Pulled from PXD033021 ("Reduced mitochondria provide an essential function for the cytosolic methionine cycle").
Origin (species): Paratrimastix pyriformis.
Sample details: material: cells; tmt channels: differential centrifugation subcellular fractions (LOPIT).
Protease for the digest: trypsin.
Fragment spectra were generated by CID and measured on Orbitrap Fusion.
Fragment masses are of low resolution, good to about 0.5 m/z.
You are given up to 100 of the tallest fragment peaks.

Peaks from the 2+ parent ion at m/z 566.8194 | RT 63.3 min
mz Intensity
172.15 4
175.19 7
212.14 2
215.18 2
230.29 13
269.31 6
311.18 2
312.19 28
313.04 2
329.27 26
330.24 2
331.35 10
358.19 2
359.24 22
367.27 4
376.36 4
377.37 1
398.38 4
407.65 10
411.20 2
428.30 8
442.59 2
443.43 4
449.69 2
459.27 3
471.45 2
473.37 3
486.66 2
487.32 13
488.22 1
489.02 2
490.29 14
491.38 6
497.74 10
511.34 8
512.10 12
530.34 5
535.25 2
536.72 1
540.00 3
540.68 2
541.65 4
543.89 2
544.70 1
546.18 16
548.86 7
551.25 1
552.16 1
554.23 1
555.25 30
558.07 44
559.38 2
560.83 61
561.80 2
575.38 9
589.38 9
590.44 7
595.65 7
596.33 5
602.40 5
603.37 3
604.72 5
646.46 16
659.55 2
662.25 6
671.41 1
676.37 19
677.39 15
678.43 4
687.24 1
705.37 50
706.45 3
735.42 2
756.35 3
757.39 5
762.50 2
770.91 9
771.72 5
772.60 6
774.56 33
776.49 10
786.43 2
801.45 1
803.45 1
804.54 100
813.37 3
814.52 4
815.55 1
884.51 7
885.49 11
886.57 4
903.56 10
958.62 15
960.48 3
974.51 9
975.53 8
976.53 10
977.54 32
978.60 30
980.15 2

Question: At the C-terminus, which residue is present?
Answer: R, that is, arginine.

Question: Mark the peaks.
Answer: y1 (175.19); y3-H2O (311.18); y3-NH3 (312.19); y3 (329.27); a1 (331.35); b1 (359.24); y4 (428.30); a2 (459.27); b2 (487.32); b2 M+1 (488.22); a3 (530.34); prec-H2O^2+ (558.07); y5 (575.38); y6 (646.46); b4 (705.37); b4 M+1 (706.45); y7-NH3 (757.39); y7 (774.56); a5 (776.49); b5 (804.54); b6-NH3 (884.51); b7 (958.62)

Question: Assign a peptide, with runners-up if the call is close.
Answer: (tmt)-EQAFVPGR (0.99)

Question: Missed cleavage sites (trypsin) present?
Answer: It has none.